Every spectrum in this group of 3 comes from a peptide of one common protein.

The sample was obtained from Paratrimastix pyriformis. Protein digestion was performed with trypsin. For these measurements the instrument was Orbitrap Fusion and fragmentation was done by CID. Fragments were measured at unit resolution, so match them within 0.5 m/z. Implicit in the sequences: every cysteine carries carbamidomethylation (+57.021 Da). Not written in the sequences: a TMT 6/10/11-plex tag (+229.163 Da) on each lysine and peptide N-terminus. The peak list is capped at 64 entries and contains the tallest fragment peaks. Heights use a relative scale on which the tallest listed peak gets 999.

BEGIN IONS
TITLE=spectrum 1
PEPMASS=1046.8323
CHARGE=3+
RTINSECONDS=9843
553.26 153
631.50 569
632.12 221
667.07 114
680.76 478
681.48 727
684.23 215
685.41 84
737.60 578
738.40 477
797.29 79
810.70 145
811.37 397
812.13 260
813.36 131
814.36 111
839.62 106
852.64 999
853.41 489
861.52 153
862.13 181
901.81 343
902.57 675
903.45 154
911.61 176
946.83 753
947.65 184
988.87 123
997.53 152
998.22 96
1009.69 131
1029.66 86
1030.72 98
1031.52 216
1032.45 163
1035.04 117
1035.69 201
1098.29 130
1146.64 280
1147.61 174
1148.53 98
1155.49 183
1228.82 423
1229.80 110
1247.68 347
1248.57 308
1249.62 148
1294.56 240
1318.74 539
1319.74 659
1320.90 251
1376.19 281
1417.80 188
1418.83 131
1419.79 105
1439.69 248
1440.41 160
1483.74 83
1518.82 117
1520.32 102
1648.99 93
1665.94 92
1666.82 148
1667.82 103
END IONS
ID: LFEFNEHDVLFTVATDSMEMYQSR (confidence 99%)
Explained peaks: 553.26 y4, 684.23 y5 +M, 1031.52 y8 +SME, 1247.68 y10 +TD, 1318.74 y11 +A, 1417.80 y12 +V, 1518.82 y13 +T, 1665.94 y14 +F, 1009.69 b6, 631.50 b8++ +HD, 680.76 b9++ +V, 737.60 b10++ +L, 811.37 b11++ +F, 861.52 b12++ +T, 946.83 b14++ +VA, 1098.29 b17++ +TDS, 852.64 b12-H2O++ or a5, 1146.64 y9 or b7, 685.41 y5 M+1, 1032.45 y8 M+1, 1248.57 y10 M+1, 1418.83 y12 M+1

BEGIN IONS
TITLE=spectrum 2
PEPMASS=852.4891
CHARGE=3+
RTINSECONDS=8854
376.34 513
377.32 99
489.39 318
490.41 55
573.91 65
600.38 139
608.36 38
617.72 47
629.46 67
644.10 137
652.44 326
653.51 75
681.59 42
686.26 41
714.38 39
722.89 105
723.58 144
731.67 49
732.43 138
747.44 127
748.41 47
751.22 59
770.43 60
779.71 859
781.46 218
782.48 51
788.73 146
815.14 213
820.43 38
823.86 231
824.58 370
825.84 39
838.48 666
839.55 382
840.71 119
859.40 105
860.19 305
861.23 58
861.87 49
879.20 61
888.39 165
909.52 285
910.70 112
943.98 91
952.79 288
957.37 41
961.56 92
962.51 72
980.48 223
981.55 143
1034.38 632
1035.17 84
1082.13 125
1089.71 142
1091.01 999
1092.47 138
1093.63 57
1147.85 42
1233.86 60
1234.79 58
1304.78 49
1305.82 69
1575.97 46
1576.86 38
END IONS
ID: LSGIFLTQGSAGTLAAGEYLK (confidence 99%)
Explained peaks: 376.34 y1 +K, 489.39 y2 +L, 652.44 y3 +Y, 781.46 y4 +E, 838.48 y5 +G, 909.52 y6 +A, 980.48 y7 +A, 600.38 b4, 747.44 b5 +F, 961.56 b7 +LT, 1089.71 b8 +Q, 1304.78 b11 +GSA, 681.59 b12++ +G, 1575.97 b14 +TL, 788.73 b14++, 823.86 b15++ +A, 859.40 b16++ +A, 888.39 b17++ +G, 952.79 b18++ +E, 1034.38 b19++ +Y, 1091.01 b20++ +L, 820.43 y5-H2O, 608.36 b10-H2O++, 644.10 b11-H2O++, 722.89 b13-H2O++, 779.71 b14-H2O++, 815.14 b15-H2O++, 879.20 b17-H2O++, 943.98 b18-H2O++ or b18-NH3++, 377.32 y1 M+1, 490.41 y2 M+1, 653.51 y3 M+1, 748.41 b5 M+1, 782.48 y4 M+1, 839.55 y5 M+1, 910.70 y6 M+1, 981.55 y7 M+1

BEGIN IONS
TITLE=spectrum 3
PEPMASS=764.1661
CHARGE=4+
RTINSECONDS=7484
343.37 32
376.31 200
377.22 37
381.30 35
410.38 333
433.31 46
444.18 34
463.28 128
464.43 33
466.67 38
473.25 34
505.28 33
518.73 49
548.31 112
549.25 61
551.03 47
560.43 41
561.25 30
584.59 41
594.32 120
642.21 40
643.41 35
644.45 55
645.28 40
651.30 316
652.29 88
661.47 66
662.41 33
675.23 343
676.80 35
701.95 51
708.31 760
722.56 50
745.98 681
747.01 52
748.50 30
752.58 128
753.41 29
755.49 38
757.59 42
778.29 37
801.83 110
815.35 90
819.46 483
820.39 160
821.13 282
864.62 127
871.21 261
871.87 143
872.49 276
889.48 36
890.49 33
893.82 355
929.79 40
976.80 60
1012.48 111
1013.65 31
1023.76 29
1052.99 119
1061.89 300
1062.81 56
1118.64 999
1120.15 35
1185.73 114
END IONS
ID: GGAFNSCLMGCKPIAVLPAGMSK (confidence 99%)
Explained peaks: 376.31 y1 +K, 463.28 y2 +S, 594.32 y3 +M, 651.30 y4 +G, 819.46 y6 +PA, 410.38 y6++, 871.21 b12++, 1012.48 b15++ +PIA, 1061.89 b16++ +V, 1052.99 b16-NH3++ or b16-H2O++, 377.22 y1 M+1, 464.43 y2 M+1, 652.29 y4 M+1, 820.39 y6 M+1

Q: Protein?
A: Trehalase (PAPYR_6111, A0ABQ8UFV5).

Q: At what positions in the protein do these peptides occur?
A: GGAFNSCLMGCKPIAVLPAGMSK (716-738), LSGIFLTQGSAGTLAAGEYLK (816-836), LFEFNEHDVLFTVATDSMEMYQSR (942-965).

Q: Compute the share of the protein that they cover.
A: Together they cover 68 out of 1071 residues (6%).